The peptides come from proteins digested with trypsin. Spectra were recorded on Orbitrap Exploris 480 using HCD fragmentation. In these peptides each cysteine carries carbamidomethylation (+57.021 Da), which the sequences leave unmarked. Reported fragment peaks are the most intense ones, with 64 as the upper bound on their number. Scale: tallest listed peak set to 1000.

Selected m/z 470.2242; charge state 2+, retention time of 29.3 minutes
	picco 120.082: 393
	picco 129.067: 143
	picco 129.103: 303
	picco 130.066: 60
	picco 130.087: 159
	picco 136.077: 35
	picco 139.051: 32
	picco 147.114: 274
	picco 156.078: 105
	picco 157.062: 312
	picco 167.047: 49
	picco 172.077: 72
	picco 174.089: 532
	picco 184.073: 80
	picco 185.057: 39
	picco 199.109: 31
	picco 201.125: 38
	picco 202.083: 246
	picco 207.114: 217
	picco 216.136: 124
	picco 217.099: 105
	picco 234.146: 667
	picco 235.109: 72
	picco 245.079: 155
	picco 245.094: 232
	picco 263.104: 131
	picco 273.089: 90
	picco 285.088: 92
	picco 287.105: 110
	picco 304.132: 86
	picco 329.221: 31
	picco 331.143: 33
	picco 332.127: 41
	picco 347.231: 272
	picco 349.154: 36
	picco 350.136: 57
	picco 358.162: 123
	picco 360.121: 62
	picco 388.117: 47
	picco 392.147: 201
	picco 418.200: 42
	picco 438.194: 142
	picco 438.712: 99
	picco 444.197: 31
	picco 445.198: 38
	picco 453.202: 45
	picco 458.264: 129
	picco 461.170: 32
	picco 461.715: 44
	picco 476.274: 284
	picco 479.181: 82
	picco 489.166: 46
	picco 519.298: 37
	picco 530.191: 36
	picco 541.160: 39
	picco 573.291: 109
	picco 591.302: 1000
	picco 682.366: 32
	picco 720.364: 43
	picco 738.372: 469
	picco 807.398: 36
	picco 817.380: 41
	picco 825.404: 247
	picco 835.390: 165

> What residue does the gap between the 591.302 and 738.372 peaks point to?
A gap of 147.070 fits phenylalanine (F), residue mass 147.068.

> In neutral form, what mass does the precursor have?
Evaluating 2 × (m/z − 1.00728) gives 938.434 Da.

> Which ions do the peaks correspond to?
147.114: y1, 234.146: y2, 347.231: y3, 476.274: y4, 591.302: y5, 738.372: y6, 825.404: y7, 202.083: b2, 349.154: b3, 129.103: y1-H2O, 130.087: y1-NH3, 216.136: y2-H2O, 329.221: y3-H2O, 458.264: y4-H2O, 573.291: y5-H2O, 720.364: y6-H2O, 807.398: y7-H2O, 184.073: b2-H2O, 185.057: b2-NH3, 331.143: b3-H2O, 332.127: b3-NH3, 174.089: a2, 461.715: prec-NH3^2+, 201.125: int. LS, 207.114: int. SF-CO, 217.099: int. SF-H2O, 235.109: int. SF, 245.079: int. DE, 263.104: int. FD, 350.136: int. SFD, 358.162: int. DEL, 392.147: int. FDE, 445.198: int. DELS, 479.181: int. SFDE, 120.082: Imm-F

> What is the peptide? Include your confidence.
NSFDELSK
Estimated confidence: 99%

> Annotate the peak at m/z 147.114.
The identity of the m/z 147.114 peak is y1: the last residue (K), charge 1+.

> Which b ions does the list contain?
b2 and b3.

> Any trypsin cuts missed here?
No missed sites.

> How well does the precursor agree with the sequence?
Referenced to the computed m/z of 470.2245, the error is -0.7 ppm.